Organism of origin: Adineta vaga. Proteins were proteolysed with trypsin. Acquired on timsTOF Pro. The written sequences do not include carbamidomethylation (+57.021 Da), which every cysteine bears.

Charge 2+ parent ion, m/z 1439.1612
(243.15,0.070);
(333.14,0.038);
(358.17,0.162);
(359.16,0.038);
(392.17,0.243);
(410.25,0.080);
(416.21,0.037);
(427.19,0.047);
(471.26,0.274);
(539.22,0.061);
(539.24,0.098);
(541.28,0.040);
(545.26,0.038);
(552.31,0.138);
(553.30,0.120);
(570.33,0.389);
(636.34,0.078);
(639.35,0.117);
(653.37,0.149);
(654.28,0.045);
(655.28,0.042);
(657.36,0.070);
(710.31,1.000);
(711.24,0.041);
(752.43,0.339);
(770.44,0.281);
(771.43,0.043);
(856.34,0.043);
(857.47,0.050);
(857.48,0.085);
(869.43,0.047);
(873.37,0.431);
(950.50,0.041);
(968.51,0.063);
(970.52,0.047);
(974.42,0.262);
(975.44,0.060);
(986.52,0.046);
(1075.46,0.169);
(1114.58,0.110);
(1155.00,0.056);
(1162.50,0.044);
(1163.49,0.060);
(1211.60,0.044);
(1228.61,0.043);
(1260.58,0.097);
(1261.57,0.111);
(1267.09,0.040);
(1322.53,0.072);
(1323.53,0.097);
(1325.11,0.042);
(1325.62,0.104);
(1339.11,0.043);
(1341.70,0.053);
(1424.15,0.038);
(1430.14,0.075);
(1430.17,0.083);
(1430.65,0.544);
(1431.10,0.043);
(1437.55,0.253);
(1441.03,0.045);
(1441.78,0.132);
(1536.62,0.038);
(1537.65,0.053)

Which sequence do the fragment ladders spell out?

Precursor (2+) at m/z 1439.1612: neutral mass 2876.308 Da.

y-ion ladder, read starting at the C-terminus, from H2O plus a proton (19.018):
y ion 392.17: +373.15 = a gap (residues unknown)
y ion 539.24: +147.07 = F
y ion 710.31: +171.07 = a gap that fits G + N (order open)
y ion 873.37: +163.06 = Y
y ion 974.42: +101.05 = T
y ion 1075.46: +101.04 = T
y ion 1162.50: +87.04 = S
y ion 1322.53: +160.03 = C(+57.02)
y ion 1437.55: +115.02 = D
y ion 1536.62: +99.07 = V
From: last y ion; to: whole peptide (MH+); difference: 1340.70 = a gap (residues unknown)

b ions: N-terminus first, starting mass one proton (1.007):
b ion 358.17: +357.16 = a gap (residues unknown)
b ion 471.26: +113.09 = L/I
b ion 570.33: +99.07 = V
b ion 657.36: +87.03 = S
b ion 770.44: +113.08 = L/I
b ion 857.47: +87.03 = S
b ion 986.52: +129.05 = E
b ion 1114.58: +128.06 = Q
b ion 1228.61: +114.03 = N
b ion 1341.70: +113.09 = L/I

These steps get as far as {357.16}LVSLSEQNLVDCSTTY{171.07}F{373.15}, leaving the gaps open. L = Leu or Ile.

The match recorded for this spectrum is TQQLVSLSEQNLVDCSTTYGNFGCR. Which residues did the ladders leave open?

357.16: TQQ, 357.165 by calculation
171.07: GN, 171.064 by calculation
373.15: GC(cam)R, 373.153 by calculation
Its calculated mass is 2876.307 Da, and the precursor gives 2876.308.

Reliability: very high
Peak annotations: {"358.17": "b(3)", "392.17": "y(3)", "471.26": "b(4)", "539.24": "y(4)", "552.31": "b(5)-H2O", "553.30": "b(5)-NH3", "570.33": "b(5)", "639.35": "b(6)-H2O", "657.36": "b(6)", "710.31": "y(6)", "752.43": "b(7)-H2O", "770.44": "b(7)", "856.34": "y(7)-NH3", "857.47": "b(8)", "873.37": "y(7)", "968.51": "b(9)-H2O", "974.42": "y(8)", "986.52": "b(9)", "1075.46": "y(9)", "1114.58": "b(10)", "1162.50": "y(10)", "1211.60": "b(11)-NH3", "1228.61": "b(11)", "1260.58": "y(22)++", "1322.53": "y(11)", "1323.53": "y(11) isotope", "1341.70": "b(12)", "1430.17": "parent-H2O++", "1430.65": "parent-NH3++", "1437.55": "y(12)", "1536.62": "y(13)"}